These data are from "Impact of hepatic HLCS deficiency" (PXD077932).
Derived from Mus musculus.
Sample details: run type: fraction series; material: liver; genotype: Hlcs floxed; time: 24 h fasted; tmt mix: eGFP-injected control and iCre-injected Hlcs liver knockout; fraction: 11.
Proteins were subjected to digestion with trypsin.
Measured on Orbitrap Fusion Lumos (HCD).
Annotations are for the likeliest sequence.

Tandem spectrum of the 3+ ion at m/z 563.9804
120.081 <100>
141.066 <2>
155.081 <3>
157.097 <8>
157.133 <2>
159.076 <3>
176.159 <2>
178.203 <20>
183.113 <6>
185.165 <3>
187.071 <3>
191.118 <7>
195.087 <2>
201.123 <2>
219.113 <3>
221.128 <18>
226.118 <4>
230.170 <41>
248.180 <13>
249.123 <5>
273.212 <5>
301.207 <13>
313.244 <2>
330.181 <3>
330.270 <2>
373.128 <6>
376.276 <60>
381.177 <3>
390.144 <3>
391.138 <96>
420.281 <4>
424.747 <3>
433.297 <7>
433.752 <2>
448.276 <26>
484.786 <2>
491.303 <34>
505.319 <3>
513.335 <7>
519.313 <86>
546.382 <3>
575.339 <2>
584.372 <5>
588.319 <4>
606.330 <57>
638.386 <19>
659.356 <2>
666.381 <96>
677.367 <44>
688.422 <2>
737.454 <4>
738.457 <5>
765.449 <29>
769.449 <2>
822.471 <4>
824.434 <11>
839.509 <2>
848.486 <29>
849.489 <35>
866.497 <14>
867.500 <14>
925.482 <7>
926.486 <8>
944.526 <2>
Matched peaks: y1 (376.276), y2 (491.303), y3 (606.330), y4 (677.367), y5 (824.434), y6 (925.482), b1 (301.207), b2 (448.276), b3 (519.313), b4 (666.381), b5 (765.449), b6 (866.497), y3-H2O (588.319), y4-H2O (659.356), y4-H2O^2 (330.181), b6-H2O (848.486), a1 (273.212), a2 (420.281), a4 (638.386), a5 (737.454), internal AD-CO (159.076), internal VT-H2O (183.113), internal AD (187.071), internal FA-CO (191.118), internal VT (201.123), internal FA (219.113), internal TF-CO (221.128), internal TF (249.123), immonium F (120.081), cleaved tag (230.170), b6+i (867.500), y6+i (926.486)
Peptide matches:
1. (tmt)-AFAFVTFADDK(tmt), very high, 99%
Molecular formula: C75[13C]8H122N14[15N]2O21
Theoretical neutral mass: 1688.9180 Da
Mass error: +0.8 ppm
Bonds covered: 10 of 10
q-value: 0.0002